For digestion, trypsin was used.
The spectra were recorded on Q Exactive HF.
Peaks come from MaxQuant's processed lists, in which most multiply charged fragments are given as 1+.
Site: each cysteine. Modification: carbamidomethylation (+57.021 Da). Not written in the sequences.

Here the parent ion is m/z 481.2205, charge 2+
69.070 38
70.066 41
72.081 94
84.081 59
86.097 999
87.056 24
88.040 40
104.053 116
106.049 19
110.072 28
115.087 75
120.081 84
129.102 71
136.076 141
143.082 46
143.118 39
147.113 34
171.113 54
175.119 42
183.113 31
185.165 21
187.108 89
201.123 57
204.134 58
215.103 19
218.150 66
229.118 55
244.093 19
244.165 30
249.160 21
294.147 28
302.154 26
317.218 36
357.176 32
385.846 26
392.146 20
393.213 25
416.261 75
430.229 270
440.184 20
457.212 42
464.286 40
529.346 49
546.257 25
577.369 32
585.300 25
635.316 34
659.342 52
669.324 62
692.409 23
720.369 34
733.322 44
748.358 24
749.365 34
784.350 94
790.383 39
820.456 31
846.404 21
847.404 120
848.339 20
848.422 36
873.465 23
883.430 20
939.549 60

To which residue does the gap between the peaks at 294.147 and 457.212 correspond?
Spacing 163.065 -> tyrosine (Y), residue mass 163.063.

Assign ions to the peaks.
immonium L/I at 86.097 | immonium Y at 136.076 | immonium M at 104.053 | y6-CH4SO at 784.350 | immonium F at 120.081 | y1-H2O at 129.102 | y5-CH4SO at 669.324 | immonium K-NH3 at 84.081 | a2 at 201.123 | b2 at 229.118 | y5 at 733.322 | y3 at 457.212 | immonium D at 88.040 | y1 at 147.113 | y2 at 294.147 | y3-CH4SO at 393.213 | int(DFE) at 392.146 | y3-NH3 at 440.184

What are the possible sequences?
IDFEYM[Oxidation]K
Estimated probability: 99%

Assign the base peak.
Peak m/z 86.097 -> immonium L/I: the immonium ion of leucine or isoleucine.

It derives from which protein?
Putative electron-transfer flavoprotein /FAD-dependent / fixCX-like protein (fixC, A0A2K5AT32), residues 459 to 465.